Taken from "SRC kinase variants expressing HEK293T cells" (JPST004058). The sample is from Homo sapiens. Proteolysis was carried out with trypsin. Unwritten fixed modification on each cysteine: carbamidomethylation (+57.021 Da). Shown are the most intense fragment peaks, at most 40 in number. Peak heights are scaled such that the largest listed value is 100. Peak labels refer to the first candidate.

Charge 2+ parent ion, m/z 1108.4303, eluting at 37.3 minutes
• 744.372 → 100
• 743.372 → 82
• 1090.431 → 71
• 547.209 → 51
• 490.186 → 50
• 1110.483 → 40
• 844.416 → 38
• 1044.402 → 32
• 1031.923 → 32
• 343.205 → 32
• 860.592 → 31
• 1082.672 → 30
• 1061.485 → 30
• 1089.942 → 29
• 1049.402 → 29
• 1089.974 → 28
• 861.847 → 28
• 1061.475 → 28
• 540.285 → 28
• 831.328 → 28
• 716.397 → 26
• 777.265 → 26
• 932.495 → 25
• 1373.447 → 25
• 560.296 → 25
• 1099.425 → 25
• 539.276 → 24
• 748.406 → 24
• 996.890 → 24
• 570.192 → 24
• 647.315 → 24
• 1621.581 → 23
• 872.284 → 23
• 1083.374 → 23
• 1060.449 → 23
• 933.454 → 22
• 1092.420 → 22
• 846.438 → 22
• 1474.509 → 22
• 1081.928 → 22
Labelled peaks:
490.186  y5
547.209  y6
777.265  y8
743.372  b6
844.416  b7
539.276  b5-H2O
1099.425  precursor-H2O 2+
Putative peptide: DNLTLWTSDQQDDDGGEGNN, carrying a sodium ion in place of a proton (+21.982 Da) at an undetermined site - 40%